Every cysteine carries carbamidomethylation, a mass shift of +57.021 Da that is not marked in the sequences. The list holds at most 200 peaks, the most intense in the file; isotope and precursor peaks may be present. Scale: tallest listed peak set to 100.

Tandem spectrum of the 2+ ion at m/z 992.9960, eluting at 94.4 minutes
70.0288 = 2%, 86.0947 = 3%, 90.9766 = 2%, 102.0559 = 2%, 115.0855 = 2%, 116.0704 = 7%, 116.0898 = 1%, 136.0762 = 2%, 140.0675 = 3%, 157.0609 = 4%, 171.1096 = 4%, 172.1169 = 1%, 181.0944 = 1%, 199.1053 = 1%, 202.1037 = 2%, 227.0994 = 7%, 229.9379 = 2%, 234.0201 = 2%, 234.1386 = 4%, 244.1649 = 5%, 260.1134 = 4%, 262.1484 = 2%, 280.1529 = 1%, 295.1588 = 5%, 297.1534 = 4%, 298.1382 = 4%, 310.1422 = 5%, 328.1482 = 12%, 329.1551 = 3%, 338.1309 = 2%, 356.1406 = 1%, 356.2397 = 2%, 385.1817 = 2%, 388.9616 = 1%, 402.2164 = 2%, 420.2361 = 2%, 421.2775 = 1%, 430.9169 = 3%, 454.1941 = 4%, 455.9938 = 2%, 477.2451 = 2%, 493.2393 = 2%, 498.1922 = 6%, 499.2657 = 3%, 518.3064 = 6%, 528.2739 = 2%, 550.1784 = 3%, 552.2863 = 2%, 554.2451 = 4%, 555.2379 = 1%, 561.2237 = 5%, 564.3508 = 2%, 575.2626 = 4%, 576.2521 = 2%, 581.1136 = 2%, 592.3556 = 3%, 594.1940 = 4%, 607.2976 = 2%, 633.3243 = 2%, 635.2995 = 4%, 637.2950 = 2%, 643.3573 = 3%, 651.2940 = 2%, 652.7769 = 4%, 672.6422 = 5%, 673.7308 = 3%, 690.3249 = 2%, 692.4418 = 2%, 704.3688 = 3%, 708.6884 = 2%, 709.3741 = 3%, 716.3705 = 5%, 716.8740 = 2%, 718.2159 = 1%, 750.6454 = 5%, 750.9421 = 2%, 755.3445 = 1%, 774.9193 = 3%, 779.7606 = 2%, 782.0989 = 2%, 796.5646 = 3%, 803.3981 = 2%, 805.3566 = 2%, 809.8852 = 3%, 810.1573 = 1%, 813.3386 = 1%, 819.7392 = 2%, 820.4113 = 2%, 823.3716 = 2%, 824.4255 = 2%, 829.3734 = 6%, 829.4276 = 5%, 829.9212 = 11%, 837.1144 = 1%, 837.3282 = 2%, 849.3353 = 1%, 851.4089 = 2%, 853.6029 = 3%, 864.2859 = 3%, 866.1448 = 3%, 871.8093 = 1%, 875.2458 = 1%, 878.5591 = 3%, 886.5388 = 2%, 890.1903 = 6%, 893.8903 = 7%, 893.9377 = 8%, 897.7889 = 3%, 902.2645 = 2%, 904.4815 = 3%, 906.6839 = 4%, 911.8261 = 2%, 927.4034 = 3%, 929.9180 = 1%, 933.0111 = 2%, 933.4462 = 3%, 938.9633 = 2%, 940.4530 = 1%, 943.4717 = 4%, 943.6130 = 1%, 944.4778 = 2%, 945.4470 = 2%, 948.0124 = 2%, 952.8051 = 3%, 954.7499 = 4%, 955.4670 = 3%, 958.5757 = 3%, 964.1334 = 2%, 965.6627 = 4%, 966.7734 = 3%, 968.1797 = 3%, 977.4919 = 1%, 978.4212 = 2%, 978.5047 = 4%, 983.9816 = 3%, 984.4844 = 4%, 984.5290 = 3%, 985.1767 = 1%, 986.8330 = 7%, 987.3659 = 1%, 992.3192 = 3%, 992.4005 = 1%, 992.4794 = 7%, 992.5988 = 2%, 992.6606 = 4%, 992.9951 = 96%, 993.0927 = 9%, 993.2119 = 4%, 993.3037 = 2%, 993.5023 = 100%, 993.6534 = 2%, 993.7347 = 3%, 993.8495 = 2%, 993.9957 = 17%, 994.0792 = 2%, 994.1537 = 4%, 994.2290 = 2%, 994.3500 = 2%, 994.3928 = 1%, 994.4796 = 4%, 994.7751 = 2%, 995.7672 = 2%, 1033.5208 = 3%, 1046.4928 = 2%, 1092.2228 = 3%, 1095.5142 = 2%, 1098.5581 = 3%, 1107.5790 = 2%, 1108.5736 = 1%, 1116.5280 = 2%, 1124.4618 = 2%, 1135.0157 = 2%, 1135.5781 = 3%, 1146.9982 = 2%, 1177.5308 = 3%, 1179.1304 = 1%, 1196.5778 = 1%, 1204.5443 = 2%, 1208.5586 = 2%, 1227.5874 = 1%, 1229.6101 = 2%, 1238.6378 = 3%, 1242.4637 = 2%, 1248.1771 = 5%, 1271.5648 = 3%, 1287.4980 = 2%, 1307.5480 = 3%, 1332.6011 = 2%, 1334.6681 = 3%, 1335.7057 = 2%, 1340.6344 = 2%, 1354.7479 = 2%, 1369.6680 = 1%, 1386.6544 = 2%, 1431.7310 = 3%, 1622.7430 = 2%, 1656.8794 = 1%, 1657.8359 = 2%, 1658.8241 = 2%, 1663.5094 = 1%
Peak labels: 518.3064 y4 | 633.3243 y5 | 704.3688 y6 | 904.4815 y8 | 1033.5208 y9 | 1334.6681 y12 | 1431.7310 y13 | 716.3705 y13^2 | 1657.8359 y15 | 829.4276 y15^2 | 893.9377 y16^2 | 199.1053 b2 | 328.1482 b3 | 554.2451 b5 | 651.2940 b6 | 851.4089 b8 | 402.2164 y3-NH3 | 820.4113 y15-H2O^2 | 933.4462 y17-H2O^2 | 181.0944 b2-H2O | 310.1422 b3-H2O | 171.1096 a2 | 983.9816 precursor-H2O^2 | 984.4844 precursor-NH3^2 | 992.9951 precursor^2 | 338.1309 internal EPE-H2O | 356.1406 internal EPE | 86.0947 imm L/I | 102.0559 imm E | 329.1551 b3 iso1 | 716.8740 y13^2 iso1
Sequences that fit:
1) TPEPEPSITESLADVFPR: 0.90
Mods: none | Error: -0.8 ppm | Explained intensity: 26% | Cleavages seen: 10 of 17 | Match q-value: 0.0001 | Observed mass: 1983.977 Da

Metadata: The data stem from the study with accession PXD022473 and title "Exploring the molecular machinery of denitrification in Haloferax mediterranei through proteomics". Biological source: Haloferax mediterranei ATCC 33500. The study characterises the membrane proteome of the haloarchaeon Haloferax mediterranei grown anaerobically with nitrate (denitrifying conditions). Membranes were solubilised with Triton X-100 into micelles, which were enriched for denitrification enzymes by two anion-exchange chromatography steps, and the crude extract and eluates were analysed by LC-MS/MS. Conditions of this sample: strain: R-4 (ATCC 33500); material: membrane fraction (detergent micelles); genotype: wild type; treatment: anaerobic with 50 mM nitrate (denitrifying); time: 6 days anaerobic incubation; medium: 20% salt water with 0.5% yeast extract; extract: Triton X-100 solubilised membrane proteins; method: reversed-phase peptide LC, positive ESI QTOF, Auto MS/MS. The peptides result from digestion with trypsin. Fragmentation type: CID.